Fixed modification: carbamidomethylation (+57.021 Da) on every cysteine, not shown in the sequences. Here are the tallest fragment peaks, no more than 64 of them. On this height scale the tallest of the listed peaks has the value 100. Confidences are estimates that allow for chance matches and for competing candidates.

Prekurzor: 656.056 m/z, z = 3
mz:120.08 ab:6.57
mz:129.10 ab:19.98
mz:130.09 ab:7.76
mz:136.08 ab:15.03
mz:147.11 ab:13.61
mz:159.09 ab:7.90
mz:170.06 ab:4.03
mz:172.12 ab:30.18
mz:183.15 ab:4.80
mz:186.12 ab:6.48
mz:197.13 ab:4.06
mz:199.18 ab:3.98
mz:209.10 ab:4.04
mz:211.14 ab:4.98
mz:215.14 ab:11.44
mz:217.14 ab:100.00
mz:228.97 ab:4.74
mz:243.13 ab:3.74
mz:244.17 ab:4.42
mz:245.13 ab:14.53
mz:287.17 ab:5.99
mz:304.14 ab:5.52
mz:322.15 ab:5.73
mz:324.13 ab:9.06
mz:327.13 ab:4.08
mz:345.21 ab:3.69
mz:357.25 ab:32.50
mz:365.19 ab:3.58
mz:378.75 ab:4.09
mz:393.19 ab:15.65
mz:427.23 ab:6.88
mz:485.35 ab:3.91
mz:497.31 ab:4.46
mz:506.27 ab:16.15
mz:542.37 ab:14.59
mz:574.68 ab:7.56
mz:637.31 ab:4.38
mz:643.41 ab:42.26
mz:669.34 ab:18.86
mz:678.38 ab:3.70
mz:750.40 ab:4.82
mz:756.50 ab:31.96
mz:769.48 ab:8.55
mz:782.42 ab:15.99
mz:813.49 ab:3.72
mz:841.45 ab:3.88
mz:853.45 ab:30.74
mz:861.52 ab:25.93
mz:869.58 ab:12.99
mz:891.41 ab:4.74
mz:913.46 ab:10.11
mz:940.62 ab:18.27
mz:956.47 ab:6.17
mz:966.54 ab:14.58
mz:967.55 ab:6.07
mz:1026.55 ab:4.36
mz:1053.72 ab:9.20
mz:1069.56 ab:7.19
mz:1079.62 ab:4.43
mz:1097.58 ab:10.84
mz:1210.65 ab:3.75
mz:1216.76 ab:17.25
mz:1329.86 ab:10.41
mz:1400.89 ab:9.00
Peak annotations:
- 147.11: y1
- 357.25: y3
- 485.35: y4
- 542.37: y5
- 643.41: y6
- 756.50: y7
- 378.75: y7 2+
- 869.58: y8
- 940.62: y9
- 1216.76: y11
- 1329.86: y12
- 1400.89: y13
- 769.48: y14 2+
- 861.52: y16 2+
- 574.68: y16 3+
- 245.13: b2
- 637.31: b6
- 750.40: b7
- 913.46: b8
- 1026.55: b9
- 1097.58: b10
- 1210.65: b11
- 129.10: y1-H2O
- 130.09: y1-NH3
- 217.14: a2
- 183.15: internal IP-CO
- 186.12: internal GK
- 197.13: internal LT-H2O
- 209.10: internal HA
- 211.14: internal IP
- 215.14: internal LT
- 287.17: internal TGK
- 304.14: internal PSH-H2O
- 322.15: internal PSH
- 393.19: internal PSHA
- 506.27: internal PSHAI
- 669.34: internal PSHAIY
- 136.08: Imm-Y
Sequences that fit:
- MIPSHAIYLALLTGKPIK	firm
Modifications: none | Matched intensity: 73% | Cleavages seen: 14 of 17 | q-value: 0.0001 | Order not shown by the fragments: M1-I2, P3-S4, P16-I17
Further peaks fit a co-eluting peptide: ELLDYYGITPK (2+, m/z 656.34): b2 243.13, y2 244.17, y3 345.21, y6 678.38, y7 841.45, y8 956.47, y9 1069.56

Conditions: Conditions of this sample: organism: Metallosphaera javensis; material: whole cells; treatment: none (host monoculture). Protein cleavage by trypsin. Instrument = Orbitrap Exploris 480; fragmentation = HCD.